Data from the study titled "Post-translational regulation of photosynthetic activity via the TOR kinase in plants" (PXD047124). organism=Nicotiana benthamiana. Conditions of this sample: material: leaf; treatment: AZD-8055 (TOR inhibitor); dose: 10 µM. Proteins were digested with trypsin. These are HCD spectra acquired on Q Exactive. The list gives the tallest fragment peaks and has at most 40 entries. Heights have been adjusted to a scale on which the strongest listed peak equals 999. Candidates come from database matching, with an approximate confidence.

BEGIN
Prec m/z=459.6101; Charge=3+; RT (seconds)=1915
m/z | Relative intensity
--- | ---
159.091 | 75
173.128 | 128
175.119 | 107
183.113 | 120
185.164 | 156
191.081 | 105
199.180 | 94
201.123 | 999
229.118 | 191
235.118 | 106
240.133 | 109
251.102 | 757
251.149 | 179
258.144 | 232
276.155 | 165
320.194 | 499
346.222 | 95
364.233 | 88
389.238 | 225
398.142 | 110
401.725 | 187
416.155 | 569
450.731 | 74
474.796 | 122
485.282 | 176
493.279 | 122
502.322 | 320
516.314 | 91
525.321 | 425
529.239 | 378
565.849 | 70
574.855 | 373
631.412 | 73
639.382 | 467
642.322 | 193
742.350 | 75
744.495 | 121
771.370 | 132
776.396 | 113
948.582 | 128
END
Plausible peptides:
1) DLVTGFLKDKLK, 0.90
Modified residues: none
Elemental formula: C64H109N15O18
Theoretical neutral mass: 1375.8075 Da
Error: +0.7 ppm
Explained intensity: 34%
Cleavages seen: 5 of 11
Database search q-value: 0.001
Measured neutral mass: 1375.808 Da
Peaks accounted for: 631.412 = y5 | 744.495 = y6 | 948.582 = y8 | 474.796 = y8^2 | 525.321 = y9^2 | 574.855 = y10^2 | 229.118 = b2 | 516.314 = y9-H2O^2 | 565.849 = y10-H2O^2 | 201.123 = a2 | 240.133 = VTG-H2O internal | 258.144 = VTG internal